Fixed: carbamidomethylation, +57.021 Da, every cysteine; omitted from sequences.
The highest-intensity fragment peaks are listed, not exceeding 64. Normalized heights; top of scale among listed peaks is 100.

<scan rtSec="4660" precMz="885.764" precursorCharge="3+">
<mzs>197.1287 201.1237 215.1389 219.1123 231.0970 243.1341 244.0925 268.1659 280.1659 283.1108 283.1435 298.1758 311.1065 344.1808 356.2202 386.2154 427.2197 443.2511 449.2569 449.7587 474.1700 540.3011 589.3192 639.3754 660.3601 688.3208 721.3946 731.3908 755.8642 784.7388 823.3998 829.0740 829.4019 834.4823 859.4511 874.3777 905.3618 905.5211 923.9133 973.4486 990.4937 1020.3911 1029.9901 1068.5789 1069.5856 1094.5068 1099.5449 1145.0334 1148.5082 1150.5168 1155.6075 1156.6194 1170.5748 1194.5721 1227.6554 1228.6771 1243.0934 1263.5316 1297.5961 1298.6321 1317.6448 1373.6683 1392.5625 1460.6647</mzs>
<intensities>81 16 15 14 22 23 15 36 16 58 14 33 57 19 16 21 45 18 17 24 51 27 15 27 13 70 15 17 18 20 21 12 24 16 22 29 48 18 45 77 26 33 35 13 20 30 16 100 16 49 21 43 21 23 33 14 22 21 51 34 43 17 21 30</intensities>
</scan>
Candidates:
  GLPVTEIVVNQIEDKDGCPACQGR, 99%
PTMs: only the fixed ones | Calculated monoisotopic mass: 2654.2792 Da | Explained intensity: 39% | Backbone bonds with an ion: 12 of 23 | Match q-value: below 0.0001 | Source protein: arsenite-transporting ATPase (MXAN_4041, Q1D553) | Position in protein: 243-266 | Taxon: Myxococcus xanthus | Observed mass: 2654.270 Da | Residues whose order the peaks leave open: G1-L2, N10-I12, D14-K15, D16-C18, P19-R24
Peaks accounted for:
y6 688.32
y9 1020.39
y11 1263.53
y12 1392.56
y15²⁺ 874.38
y16²⁺ 923.91
y17²⁺ 973.45
y18²⁺ 1029.99
y19²⁺ 1094.51
y20²⁺ 1145.03
y21²⁺ 1194.57
y22²⁺ 1243.09
b3 268.17
internal PVT-H2O 280.17
internal PVT 298.18
internal TEI 344.18
internal PVTE 427.22
internal VTEI 443.25
internal PVTEI 540.30
internal PVTEIV 639.38

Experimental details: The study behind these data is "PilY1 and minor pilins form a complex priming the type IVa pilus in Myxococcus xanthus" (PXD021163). This sample is of Myxococcus xanthus DK 1622 origin. Proteolysis: trypsin. Acquisition instrument: Q Exactive.